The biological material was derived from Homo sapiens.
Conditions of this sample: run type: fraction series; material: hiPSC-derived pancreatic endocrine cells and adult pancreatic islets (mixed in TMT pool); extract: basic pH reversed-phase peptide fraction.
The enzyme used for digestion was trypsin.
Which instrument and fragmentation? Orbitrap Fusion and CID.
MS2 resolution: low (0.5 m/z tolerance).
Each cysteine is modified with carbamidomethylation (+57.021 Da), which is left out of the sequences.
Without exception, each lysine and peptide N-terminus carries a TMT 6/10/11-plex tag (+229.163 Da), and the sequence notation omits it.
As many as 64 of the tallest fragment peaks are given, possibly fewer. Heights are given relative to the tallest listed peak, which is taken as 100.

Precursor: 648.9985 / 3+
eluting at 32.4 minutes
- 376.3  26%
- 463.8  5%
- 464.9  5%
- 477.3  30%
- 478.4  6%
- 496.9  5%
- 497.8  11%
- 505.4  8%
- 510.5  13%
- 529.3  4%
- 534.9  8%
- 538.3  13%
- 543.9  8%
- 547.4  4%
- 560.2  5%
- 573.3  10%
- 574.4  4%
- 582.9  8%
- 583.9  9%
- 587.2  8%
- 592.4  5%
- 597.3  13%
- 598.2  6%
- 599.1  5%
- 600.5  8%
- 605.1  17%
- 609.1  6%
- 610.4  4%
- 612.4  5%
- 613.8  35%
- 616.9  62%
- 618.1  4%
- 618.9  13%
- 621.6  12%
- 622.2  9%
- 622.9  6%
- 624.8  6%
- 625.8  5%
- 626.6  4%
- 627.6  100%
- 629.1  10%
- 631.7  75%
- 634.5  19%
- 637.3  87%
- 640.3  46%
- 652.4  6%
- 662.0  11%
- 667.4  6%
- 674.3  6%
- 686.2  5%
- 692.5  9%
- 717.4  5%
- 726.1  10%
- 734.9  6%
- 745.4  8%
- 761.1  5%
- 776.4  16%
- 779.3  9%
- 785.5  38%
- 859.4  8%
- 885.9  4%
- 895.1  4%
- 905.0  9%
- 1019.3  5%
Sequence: TLETANCM[Oxidation]SSQTK
Estimated probability: 99%
Alternatives: none close
Elemental formula: C73[13C]8H139N19[15N]2O29S2 | Theoretical neutral mass: 1943.9698 Da | Intensity explained: 32% | Bond coverage: 8 of 12 | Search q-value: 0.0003 | From protein: Carnitine O-palmitoyltransferase 1, liver isoform (CPT1A, P50416) | Position in protein: 90-102 | Organism: Homo sapiens | Precursor neutral mass: 1943.974 Da
Annotation:
- y(1)+, 376.3
- y(2)+, 477.3
- y(6)++, 463.8
- y(7)++, 543.9
- b(3)+, 573.3
- b(5)+, 745.4
- b(6)+, 859.4
- b(7)++, 510.5
- b(8)++, 583.9
- b(9)++, 627.6
- b(11)++, 734.9
- b(12)++, 785.5
- b(10)-H2O++, 662.0
- b(12)-H2O++, 776.4
- y(2)+ 13C, 478.4
- b(3)+ 13C, 574.4